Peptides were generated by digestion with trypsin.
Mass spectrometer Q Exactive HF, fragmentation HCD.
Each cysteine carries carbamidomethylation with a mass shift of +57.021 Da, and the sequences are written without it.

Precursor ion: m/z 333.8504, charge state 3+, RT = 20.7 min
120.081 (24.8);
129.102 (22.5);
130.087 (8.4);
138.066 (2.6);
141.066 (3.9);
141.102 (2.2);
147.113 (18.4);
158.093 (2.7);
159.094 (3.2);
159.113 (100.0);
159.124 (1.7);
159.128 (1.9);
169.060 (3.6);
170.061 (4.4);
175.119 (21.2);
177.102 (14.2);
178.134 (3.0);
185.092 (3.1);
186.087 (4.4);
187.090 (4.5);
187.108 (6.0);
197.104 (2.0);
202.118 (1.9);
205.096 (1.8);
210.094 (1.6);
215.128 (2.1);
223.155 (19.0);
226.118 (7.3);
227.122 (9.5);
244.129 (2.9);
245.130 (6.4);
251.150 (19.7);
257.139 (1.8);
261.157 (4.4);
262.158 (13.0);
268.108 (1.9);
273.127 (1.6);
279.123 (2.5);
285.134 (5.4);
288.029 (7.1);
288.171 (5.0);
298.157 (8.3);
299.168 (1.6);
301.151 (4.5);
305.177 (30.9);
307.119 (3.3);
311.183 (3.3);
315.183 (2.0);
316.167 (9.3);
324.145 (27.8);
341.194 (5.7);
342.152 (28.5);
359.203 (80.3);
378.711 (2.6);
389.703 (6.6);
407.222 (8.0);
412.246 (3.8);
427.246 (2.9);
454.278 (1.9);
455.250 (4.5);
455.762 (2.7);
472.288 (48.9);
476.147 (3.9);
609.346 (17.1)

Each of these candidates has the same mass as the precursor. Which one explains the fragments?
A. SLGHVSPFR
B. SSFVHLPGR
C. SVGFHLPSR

C
b and y ions with a match: 1 for A, 1 for B and 9 for C.

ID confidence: 99%
Assigned peaks: 159.113 a2, 359.203 y3, 472.288 y4, 305.177 y5^2, 120.081 F immonium, 175.119 y1, 251.150 internal HL, 223.155 internal HL-CO, 609.346 y5, 177.102 internal GF-CO, 407.222 y7^2, 226.118 b3-H2O, 187.108 b2, 341.194 y3-H2O, 285.134 internal FH, 185.092 internal PS, 244.129 b3, 158.093 y1-NH3, 378.711 y6^2, 454.278 y4-H2O, 257.139 internal FH-CO, 205.096 internal GF